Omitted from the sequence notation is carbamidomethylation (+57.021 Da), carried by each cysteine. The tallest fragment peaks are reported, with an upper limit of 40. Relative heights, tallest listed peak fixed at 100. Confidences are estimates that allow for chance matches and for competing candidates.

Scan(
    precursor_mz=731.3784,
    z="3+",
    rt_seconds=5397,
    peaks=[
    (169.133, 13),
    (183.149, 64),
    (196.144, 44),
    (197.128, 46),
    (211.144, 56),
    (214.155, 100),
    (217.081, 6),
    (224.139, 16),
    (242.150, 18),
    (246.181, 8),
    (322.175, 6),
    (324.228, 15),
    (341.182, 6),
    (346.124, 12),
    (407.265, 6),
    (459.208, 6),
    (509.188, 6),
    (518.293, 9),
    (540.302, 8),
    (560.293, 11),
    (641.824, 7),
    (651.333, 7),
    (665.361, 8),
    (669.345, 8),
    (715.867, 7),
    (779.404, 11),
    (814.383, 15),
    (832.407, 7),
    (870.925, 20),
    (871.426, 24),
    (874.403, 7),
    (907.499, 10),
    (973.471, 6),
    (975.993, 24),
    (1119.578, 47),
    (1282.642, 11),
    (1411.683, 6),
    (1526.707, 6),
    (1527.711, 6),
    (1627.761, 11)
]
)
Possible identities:
  QIPIITDEYPDKNFGSGAVK (confident, 99%)
Modifications: none | Chemical formula: C99H154N24O32 | Calculated mass: 2191.1161 Da | Mass error: -1.2 ppm | Bonds covered: 12 of 19 | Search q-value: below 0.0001 | Protein match: Valine--tRNA ligase (valS, Q5LP30) | Residues: 291-310 | Species: Ruegeria pomeroyi | Precursor neutral mass: 2191.113 Da
What each peak is: {"internal IP-CO": 183.15, "internal IP": 211.14, "a2": 214.16, "internal TD": 217.08, "b2-H2O": 224.14, "b2": 242.15, "y2": 246.18, "b3-NH3": 322.18, "internal IPI": 324.23, "internal PDK": 341.18, "internal TDE": 346.12, "internal ITDE": 459.21, "internal TDEY": 509.19, "y6": 518.29, "internal PIITD": 540.30, "y11^2": 560.29, "y12^2": 641.82, "y7": 665.36, "internal PIITDE": 669.35, "y8": 779.40, "y15^2": 814.38, "y16^2": 870.93, "y16^2 isotope": 871.43, "y9": 907.50, "y18^2": 975.99, "y11": 1119.58, "y12": 1282.64, "y13": 1411.68, "y14": 1526.71, "y14 isotope": 1527.71, "y15": 1627.76}

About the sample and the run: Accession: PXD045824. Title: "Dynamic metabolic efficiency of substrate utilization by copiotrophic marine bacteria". Species in the dataset: Alteromonas macleodii and Ruegeria pomeroyi DSS-3. The sample: strain: DSS-3; material: cells; medium: glucose + acetate. Digestion of the proteins employed trypsin. What were the spectra measured on? Orbitrap Fusion.